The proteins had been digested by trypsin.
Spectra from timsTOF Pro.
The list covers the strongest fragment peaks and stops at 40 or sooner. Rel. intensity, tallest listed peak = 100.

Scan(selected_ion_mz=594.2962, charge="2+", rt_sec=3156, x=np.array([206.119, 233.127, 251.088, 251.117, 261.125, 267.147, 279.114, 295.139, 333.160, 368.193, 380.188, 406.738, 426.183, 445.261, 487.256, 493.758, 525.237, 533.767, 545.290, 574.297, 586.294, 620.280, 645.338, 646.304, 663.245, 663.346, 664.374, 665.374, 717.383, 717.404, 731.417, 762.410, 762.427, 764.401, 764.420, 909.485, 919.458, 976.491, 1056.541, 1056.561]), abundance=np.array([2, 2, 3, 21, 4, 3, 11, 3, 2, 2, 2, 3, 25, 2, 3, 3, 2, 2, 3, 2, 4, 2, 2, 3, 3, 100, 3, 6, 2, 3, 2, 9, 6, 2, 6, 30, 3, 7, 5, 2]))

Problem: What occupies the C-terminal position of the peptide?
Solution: Arginine (R).

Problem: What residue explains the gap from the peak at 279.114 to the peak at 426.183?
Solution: They sit 147.069 apart, and that matches phenylalanine (F) (residue mass 147.068).

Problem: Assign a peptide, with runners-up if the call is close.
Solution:
1. MFFVPYLDR - confident

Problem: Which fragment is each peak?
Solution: int(PY-CO) at 233.13, a2+ at 251.12, int(PY) at 261.13, b2+ at 279.11, b3+ at 426.18, y5-H2O+ at 645.34, y5+ at 663.35, y6+ at 762.41, y7+ at 909.49, y8+ at 1056.56

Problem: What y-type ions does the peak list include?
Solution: y5, y6, y7 and y8.

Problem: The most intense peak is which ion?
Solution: m/z 663.346 represents y5+, namely the last 5 residues (PYLDR), charge 1+.